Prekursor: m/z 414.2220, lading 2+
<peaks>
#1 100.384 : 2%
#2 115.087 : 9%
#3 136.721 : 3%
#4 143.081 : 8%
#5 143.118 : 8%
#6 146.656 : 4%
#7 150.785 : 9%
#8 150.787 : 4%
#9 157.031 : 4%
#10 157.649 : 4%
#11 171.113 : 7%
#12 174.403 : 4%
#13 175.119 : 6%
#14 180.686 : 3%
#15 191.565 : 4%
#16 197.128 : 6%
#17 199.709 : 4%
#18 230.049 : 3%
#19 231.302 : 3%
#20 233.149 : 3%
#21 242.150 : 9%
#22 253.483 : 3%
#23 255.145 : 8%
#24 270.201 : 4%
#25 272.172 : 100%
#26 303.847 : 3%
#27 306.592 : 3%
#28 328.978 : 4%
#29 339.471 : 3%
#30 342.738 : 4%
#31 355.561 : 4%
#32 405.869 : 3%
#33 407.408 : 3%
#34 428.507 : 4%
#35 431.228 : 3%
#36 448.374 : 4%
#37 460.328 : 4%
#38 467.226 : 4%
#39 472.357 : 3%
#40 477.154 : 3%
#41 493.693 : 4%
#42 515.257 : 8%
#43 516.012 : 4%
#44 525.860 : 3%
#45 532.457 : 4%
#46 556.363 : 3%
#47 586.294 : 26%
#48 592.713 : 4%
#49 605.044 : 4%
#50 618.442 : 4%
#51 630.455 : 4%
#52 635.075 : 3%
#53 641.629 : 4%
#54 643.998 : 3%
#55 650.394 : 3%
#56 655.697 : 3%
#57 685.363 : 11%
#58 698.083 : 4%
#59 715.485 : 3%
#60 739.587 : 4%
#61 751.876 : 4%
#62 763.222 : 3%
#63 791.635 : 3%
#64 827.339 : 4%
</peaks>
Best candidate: AAVAQDPR 0.99
Mods: none | Error: -0.3 ppm | Intensity explained: 51% | Cleavages seen: 5 of 7 | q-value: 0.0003 | Source protein: Ubiquitin receptor RAD23 (CHLRE_08g366400v5, A0A2K3DGX6) | Protein positions: 281-288 | Measured neutral mass: 826.429 Da
Fragment matches: 115.09 (a2) | 143.08 (b2) | 143.12 (internal AV-CO) | 171.11 (internal AV) | 175.12 (y1) | 242.15 (b3) | 255.15 (y2-NH3) | 272.17 (y2) | 515.26 (y4) | 586.29 (y5) | 685.36 (y6)

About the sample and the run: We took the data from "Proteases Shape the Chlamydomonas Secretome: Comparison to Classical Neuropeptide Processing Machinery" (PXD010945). Species: Chlamydomonas reinhardtii. The sample: material: soluble secretome of mating gametes; extract: SDS-PAGE gel slice, tryptic digest. Proteins were cut into peptides with trypsin. MS instrument: Orbitrap Fusion.